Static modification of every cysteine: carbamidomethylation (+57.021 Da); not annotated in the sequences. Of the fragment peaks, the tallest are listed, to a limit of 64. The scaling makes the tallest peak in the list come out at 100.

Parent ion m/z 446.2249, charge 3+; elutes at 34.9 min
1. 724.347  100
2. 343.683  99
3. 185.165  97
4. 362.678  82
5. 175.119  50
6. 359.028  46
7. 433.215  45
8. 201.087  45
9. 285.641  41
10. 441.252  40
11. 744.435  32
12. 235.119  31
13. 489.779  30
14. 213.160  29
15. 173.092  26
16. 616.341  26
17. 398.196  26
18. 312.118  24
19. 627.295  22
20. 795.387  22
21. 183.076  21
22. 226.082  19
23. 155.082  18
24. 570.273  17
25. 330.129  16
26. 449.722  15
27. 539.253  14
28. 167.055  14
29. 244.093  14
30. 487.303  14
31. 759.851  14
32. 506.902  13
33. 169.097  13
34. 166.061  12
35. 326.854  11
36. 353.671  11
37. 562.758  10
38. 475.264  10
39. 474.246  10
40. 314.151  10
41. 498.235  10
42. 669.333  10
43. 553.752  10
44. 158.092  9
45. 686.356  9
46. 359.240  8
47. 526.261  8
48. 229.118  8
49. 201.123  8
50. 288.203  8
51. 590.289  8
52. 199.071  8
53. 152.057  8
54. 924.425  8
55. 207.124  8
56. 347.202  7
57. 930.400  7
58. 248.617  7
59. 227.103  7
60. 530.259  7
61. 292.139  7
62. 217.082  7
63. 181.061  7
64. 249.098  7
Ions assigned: y_8 (724.347), a_2 (185.165), y_8^2 (362.678), y_1 (175.119), y_5 (433.215), int EA (201.087), y_6^2 (285.641), b_2 (213.160), int EA-CO (173.092), y_9^2 (398.196), int EAE-H2O (312.118), y_7 (627.295), y_9 (795.387), int EA-H2O (183.076), int PG (155.082), y_6 (570.273), int EAE (330.129), int AP (169.097), y_8-H2O^2 (353.671), y_12^2 (562.758), y_7^2 (314.151), y_11^2 (498.235), y_12-H2O^2 (553.752), y_1-NH3 (158.092), int VE (229.118), int VE-CO (201.123), y_10 (924.425), int PGH (292.139)
Candidates:
- LVEAEAPGHGGSGR: high
Modifications: none
Backbone bonds with an ion: 9 of 13
From protein: FAD dependent oxidoreductase domain-containing protein (SPO0587, Q5LVV8)
Location: 55-68
Protein's organism: Ruegeria pomeroyi
Observed mass: 1335.653 Da
Order taken from the database: L1-V2, G10-G13

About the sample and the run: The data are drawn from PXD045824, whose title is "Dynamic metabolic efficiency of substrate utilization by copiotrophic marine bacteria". Species in the dataset: Alteromonas macleodii and Ruegeria pomeroyi DSS-3. Conditions of this sample: strain: DSS-3; material: cells; medium: glucose + acetate. Cleavage enzyme: trypsin. These spectra were measured on Orbitrap Fusion.